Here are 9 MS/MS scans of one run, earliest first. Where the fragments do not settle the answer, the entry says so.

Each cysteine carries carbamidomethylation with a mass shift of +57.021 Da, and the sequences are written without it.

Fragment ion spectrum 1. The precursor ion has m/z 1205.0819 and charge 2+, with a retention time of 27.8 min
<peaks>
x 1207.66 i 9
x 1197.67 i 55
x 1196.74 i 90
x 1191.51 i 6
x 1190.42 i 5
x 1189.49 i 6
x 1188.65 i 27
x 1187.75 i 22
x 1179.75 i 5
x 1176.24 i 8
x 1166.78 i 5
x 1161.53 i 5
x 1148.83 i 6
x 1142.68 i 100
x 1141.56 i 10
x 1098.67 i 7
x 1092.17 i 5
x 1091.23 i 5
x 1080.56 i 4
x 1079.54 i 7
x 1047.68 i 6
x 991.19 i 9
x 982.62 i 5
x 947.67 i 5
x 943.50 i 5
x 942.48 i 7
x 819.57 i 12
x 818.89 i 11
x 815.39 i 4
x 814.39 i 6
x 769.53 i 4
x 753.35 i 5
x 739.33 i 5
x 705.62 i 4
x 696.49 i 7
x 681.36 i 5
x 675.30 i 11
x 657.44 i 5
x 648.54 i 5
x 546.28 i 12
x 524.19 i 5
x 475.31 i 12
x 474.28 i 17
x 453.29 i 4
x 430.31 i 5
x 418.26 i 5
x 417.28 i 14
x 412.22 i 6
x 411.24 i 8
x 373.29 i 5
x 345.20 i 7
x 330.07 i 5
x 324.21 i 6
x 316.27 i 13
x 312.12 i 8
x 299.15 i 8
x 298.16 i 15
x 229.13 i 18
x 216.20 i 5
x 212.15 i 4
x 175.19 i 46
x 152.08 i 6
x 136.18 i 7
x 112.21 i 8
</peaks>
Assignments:
175.19 y1
417.28 y3
546.28 y4
675.30 y5
648.54 y10 2+
769.53 y12 2+
818.89 y13 2+
947.67 y15 2+
991.19 y16 2+
1047.68 y17 2+
1091.23 y18 2+
229.13 b2
316.27 b3
657.44 y5-H2O
814.39 y6-NH3
942.48 y7-NH3
1079.54 y8-NH3
1207.66 y9-NH3
212.15 b2-NH3
298.16 b3-H2O
411.24 b4-H2O
418.26 y3 iso1
943.50 y7-NH3 iso1
1080.56 y8-NH3 iso1
Rank 1: NNSLSQEVQNAQHQREELER (prob. 0.99)
Monoisotopic mass: 2408.1429 Da; Cleavages seen: 11 of 19

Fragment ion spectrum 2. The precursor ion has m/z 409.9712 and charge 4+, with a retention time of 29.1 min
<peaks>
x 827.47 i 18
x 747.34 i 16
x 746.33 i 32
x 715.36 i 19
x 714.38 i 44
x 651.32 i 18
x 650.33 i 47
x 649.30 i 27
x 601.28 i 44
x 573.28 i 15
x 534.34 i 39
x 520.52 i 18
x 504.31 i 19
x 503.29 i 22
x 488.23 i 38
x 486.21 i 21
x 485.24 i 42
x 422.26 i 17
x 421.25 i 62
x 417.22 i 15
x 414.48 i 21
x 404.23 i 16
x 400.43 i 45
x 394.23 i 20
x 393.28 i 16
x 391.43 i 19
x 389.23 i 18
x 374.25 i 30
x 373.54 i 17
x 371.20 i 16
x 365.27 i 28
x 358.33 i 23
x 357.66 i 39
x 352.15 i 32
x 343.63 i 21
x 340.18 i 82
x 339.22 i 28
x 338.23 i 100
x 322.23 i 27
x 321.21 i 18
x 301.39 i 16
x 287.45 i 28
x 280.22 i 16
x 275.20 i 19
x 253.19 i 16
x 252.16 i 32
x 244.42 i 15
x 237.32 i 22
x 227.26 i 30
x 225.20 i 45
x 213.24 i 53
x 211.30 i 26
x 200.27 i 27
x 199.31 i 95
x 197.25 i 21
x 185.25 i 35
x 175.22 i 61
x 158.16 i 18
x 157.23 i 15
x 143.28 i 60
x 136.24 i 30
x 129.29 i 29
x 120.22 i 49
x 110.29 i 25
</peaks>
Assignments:
175.22 y1
338.23 y2
485.24 y3
227.26 b2
714.38 b6
357.66 b6 2+
827.47 b7
414.48 b7 2+
520.52 b9 2+
650.33 b11 2+
158.16 y1-NH3
321.21 y2-NH3
199.31 a2
136.24 imm(Y)
715.36 b6 iso1
Rank 1: LIVHHNLPDLM[Oxidation]YR (prob. 0.99)
Monoisotopic mass: 1635.8555 Da; Cleavages seen: 7 of 12

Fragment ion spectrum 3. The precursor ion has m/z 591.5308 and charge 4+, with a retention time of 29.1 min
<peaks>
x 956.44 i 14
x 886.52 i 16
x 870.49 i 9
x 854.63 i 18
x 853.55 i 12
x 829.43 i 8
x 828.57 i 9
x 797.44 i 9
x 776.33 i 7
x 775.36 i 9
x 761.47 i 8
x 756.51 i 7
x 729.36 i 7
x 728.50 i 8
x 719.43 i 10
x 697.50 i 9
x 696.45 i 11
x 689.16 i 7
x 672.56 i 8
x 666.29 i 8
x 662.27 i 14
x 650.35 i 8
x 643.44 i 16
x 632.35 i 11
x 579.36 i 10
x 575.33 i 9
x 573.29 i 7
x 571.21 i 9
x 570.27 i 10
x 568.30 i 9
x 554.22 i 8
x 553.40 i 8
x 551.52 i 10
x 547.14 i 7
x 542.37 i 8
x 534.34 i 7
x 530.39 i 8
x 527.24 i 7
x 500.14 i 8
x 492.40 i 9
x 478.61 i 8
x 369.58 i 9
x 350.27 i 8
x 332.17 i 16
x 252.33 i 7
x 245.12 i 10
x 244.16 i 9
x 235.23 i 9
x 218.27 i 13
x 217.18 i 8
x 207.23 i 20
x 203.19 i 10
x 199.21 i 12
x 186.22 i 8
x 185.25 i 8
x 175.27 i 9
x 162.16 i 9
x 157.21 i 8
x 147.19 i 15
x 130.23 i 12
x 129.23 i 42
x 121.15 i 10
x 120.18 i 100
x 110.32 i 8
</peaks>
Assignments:
147.19 y1
218.27 y2
719.43 y7
886.52 y17 2+
235.23 b2
350.27 b3
956.44 b9
129.23 y1-H2O
217.18 b2-H2O
332.17 b3-H2O
207.23 a2
120.18 imm(F)
Rank 1: FSDEIGGHLM[Oxidation]SGHIM[Oxidation]TTAEVAK (prob. 0.90)
Monoisotopic mass: 2362.0933 Da; Cleavages seen: 7 of 21

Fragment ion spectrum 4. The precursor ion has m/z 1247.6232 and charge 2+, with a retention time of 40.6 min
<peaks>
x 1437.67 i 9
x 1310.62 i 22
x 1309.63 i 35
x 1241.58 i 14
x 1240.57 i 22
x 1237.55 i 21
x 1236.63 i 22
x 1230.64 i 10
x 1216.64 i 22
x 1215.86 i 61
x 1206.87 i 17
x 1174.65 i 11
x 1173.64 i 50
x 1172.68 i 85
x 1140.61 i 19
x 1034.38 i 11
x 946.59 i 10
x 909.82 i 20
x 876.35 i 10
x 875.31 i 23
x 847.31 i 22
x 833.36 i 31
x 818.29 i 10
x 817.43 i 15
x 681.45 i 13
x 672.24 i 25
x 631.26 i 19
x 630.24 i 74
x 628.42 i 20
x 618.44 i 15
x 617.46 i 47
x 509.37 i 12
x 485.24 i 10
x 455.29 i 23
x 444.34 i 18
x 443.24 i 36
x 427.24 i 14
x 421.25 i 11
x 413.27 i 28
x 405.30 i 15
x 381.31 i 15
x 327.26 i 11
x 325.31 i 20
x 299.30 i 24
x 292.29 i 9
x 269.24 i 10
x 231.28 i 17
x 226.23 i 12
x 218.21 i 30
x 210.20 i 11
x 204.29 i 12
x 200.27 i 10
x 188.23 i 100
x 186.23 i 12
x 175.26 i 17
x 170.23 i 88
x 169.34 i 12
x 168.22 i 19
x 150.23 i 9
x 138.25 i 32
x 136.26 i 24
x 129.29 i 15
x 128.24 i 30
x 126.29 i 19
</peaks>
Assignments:
175.26 y1
681.45 y5
1236.63 y10
327.26 b2
455.29 b3
630.24 b11 2+
1240.57 b11-H2O
299.30 a2
427.24 a3
1237.55 y10 iso1
Rank 1: YYQGTPSPVKHPELTDM[Oxidation]VIFR (prob. 0.90)
Monoisotopic mass: 2493.2362 Da; Cleavages seen: 5 of 20

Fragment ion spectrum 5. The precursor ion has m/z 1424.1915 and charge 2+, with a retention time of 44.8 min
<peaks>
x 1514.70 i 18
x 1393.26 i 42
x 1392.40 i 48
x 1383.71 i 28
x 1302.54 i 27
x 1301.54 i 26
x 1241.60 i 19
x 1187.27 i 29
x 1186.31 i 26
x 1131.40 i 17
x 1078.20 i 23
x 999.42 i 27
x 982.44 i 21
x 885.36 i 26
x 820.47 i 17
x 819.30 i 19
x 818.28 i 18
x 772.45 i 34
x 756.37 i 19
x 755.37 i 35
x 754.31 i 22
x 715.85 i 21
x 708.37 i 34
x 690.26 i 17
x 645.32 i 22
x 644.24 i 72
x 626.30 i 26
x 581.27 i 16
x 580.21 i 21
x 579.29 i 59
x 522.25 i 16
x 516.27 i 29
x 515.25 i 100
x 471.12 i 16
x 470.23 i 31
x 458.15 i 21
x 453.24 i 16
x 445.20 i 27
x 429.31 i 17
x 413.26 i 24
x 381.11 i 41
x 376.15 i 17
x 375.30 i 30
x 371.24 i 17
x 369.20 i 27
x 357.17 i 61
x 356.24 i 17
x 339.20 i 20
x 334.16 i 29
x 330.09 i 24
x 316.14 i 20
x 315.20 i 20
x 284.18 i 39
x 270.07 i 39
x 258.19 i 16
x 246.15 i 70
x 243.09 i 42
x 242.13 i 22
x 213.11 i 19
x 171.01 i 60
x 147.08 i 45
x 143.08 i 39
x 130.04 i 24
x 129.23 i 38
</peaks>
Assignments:
147.08 y1
246.15 y2
375.30 y3
522.25 y4
579.29 y5
708.37 y6
171.01 b2
284.18 b3
413.26 b4
1301.54 b12
357.17 y3-H2O
690.26 y6-H2O
818.28 y7-H2O
819.30 y7-NH3
143.08 a2
1514.70 a14
580.21 y5 iso1
Rank 1: AVIESENSAERDQLLENLQEGM[Oxidation]EVK (prob. 0.90)
Monoisotopic mass: 2846.3604 Da; Cleavages seen: 10 of 24

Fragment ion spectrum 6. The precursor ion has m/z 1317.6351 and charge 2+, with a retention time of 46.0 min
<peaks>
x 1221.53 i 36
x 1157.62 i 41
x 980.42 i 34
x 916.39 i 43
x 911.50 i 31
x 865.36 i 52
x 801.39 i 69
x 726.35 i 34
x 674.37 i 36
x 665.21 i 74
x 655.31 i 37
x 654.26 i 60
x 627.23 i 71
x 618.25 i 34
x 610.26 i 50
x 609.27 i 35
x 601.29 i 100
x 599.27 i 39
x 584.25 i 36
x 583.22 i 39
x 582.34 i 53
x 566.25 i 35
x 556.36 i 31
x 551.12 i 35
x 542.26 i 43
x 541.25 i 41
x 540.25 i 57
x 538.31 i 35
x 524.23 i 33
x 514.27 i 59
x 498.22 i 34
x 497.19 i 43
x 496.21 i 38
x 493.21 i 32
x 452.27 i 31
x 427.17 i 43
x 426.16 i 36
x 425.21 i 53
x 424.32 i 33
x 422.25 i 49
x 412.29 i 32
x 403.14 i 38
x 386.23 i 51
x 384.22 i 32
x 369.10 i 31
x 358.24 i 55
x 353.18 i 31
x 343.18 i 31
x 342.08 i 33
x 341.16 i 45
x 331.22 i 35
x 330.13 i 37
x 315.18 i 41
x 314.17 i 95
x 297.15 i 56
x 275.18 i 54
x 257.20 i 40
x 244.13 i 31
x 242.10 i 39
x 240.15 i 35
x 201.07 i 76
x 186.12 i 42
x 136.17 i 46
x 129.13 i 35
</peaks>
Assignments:
275.18 y3
422.25 y4
551.12 y5
665.21 y6
865.36 y8
980.42 y9
1221.53 y11
201.07 b2
386.23 b4
514.27 b5
627.23 b6
726.35 b7
129.13 y1-H2O
257.20 y3-H2O
369.10 b4-NH3
496.21 b5-H2O
497.19 b5-NH3
609.27 b6-H2O
610.26 b6-NH3
Rank 1: AEGQQLVNQAM[Oxidation]GGILQDSINEM[Oxidation]GAK (prob. 0.99)
Monoisotopic mass: 2633.2425 Da; Cleavages seen: 12 of 24

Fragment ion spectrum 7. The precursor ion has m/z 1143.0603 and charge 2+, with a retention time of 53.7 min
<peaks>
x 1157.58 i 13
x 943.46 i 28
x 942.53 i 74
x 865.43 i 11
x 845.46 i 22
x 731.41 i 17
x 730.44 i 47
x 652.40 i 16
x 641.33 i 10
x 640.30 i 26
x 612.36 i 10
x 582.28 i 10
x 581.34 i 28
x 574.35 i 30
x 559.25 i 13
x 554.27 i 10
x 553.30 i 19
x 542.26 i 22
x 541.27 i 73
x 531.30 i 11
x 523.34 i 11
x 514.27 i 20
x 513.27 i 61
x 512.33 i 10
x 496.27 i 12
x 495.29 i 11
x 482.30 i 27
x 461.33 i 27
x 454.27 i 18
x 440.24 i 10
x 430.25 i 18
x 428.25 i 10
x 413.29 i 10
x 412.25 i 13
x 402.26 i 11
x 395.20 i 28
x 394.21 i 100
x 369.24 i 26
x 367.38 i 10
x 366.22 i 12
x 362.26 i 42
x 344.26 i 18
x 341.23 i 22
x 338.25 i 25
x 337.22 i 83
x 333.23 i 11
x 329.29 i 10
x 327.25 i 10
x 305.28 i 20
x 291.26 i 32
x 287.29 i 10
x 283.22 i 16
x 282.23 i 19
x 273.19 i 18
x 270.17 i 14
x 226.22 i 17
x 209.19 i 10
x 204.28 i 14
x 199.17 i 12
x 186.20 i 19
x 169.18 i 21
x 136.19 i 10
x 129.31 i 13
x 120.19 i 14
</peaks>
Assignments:
305.28 y3
1157.58 y11
273.19 b3
344.26 b4
512.33 b6
581.34 y5-H2O
327.25 b4-NH3
495.29 b6-NH3
136.19 imm(Y)
582.28 y5-H2O iso1
Rank 1: TGNAPAILQVYEVGTATM[Oxidation]M[Oxidation]ASK (prob. 0.60) or other (prob. 0.40)

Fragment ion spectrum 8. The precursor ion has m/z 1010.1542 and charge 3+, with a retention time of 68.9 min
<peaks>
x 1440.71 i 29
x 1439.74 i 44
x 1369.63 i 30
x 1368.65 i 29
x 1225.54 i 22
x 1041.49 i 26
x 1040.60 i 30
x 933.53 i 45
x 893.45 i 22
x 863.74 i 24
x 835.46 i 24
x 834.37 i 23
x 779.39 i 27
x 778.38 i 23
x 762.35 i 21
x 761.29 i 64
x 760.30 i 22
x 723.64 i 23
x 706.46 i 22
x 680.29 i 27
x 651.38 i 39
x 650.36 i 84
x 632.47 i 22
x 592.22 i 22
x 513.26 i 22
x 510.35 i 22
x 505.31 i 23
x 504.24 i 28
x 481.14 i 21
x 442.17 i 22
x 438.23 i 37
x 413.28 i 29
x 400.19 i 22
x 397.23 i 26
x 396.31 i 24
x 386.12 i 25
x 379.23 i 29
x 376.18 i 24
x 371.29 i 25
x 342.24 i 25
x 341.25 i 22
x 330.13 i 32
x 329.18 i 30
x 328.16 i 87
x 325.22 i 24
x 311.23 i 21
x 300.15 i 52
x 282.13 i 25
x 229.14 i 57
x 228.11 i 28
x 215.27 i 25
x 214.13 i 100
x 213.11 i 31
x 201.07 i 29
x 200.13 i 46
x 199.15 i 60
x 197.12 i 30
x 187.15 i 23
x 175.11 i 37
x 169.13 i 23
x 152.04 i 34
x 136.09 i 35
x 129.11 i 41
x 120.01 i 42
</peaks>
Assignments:
438.23 y3
650.36 y5
778.38 y6
893.45 y7
1040.60 y8
1368.65 y12
1439.74 y13
863.74 y25 3+
214.13 b2
328.16 b3
129.11 y1-H2O
197.12 b2-NH3
311.23 b3-NH3
300.15 a3
413.28 a4
120.01 imm(F)
136.09 imm(Y)
651.38 y5 iso1
1369.63 y12 iso1
1440.71 y13 iso1
Rank 1: VNNIGEIAAAGADM[Oxidation]FVAGSAIFDQPDYKK (prob. 0.90)
Monoisotopic mass: 3027.4648 Da; Cleavages seen: 10 of 28

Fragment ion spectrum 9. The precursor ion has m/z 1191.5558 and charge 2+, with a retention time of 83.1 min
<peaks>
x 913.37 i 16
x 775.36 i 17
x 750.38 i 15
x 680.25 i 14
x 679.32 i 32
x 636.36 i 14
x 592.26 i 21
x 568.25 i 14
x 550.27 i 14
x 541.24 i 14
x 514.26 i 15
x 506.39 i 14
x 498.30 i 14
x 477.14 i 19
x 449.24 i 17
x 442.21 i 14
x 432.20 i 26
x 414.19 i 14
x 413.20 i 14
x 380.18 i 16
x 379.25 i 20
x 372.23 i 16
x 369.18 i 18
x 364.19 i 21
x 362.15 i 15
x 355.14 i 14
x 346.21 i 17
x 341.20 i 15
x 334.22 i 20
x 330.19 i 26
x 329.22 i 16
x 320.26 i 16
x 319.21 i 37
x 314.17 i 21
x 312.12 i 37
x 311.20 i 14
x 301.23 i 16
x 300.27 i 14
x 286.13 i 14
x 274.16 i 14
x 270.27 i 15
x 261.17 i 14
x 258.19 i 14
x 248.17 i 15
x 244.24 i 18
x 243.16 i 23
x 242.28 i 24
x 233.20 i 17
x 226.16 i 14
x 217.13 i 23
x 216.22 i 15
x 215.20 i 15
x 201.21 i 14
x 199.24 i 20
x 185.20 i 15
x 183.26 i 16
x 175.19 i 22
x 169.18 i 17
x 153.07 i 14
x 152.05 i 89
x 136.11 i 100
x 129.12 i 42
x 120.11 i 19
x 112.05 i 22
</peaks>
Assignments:
319.21 y3
432.20 y4
592.26 y5
679.32 y6
750.38 y7
913.37 y8
568.25 b5
334.22 b3-H2O
550.27 b5-H2O
120.11 imm(F)
136.11 imm(Y)
680.25 y6 iso1
Rank 1: TSYSEFLSQLANQYASCLKGD (prob. 0.90)
Monoisotopic mass: 2381.0845 Da; Cleavages seen: 7 of 20

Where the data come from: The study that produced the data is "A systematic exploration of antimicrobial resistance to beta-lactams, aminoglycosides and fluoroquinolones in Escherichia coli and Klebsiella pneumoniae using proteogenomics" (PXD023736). Organism(s): Escherichia coli. Overnight Mueller-Hinton II broth cultures pelleted; lysis in deoxycholate buffer with heat and sonication, reduction, alkylation, acetone precipitation, trypsin digestion; nano-LC C18 90-min gradient, Orbitrap Fusion Lumos DDA, HCD with ion trap MS/MS. Sample conditions: material: cell pellet; medium: Mueller-Hinton II broth; time: overnight culture. The sample was digested using trypsin. The instrument was Orbitrap Fusion Lumos, and the fragmentation method was HCD. Expect fragment mass errors of up to 0.5 m/z.